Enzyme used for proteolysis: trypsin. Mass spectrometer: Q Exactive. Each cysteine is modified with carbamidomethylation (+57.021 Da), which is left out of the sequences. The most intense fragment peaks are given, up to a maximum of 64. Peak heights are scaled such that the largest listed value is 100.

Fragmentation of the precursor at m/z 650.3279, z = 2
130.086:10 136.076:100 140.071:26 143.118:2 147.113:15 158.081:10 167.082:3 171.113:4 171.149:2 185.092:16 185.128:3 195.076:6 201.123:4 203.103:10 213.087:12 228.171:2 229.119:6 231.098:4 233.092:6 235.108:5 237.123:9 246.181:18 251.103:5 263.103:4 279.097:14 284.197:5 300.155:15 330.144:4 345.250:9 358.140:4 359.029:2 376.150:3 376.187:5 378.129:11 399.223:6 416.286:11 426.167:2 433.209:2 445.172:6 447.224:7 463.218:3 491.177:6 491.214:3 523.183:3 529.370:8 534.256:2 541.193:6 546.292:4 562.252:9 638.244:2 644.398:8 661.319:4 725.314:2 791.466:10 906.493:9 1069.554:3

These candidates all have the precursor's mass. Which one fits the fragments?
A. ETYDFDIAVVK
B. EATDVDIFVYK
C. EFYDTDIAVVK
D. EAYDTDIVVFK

ETYDFDIAVVK, choice A. Matched b and y ions by option: 10 for A, 1 for B, 6 for C and 1 for D.

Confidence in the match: 99%
Ion assignments:
130.086 y1-NH3
136.076 Y immonium
143.118 int AV-CO
147.113 y1
171.113 int AV
185.128 int IA
201.123 int DI-CO
203.103 a2
213.087 b2-H2O
228.171 y2-H2O
229.119 int DI
231.098 b2
235.108 int DF-CO
246.181 y2
251.103 int YD-CO
263.103 int DF
279.097 int YD
284.197 int IAV
300.155 int DIA
345.250 y3
376.150 b3-H2O
376.187 int FDI
378.129 int DFD
399.223 int DIAV
416.286 y4
426.167 int YDF
447.224 int FDIA
491.177 b4-H2O
491.214 int DFDI
529.370 y5
541.193 int YDFD
638.244 b5-H2O
644.398 y6
791.466 y7
906.493 y8
1069.554 y9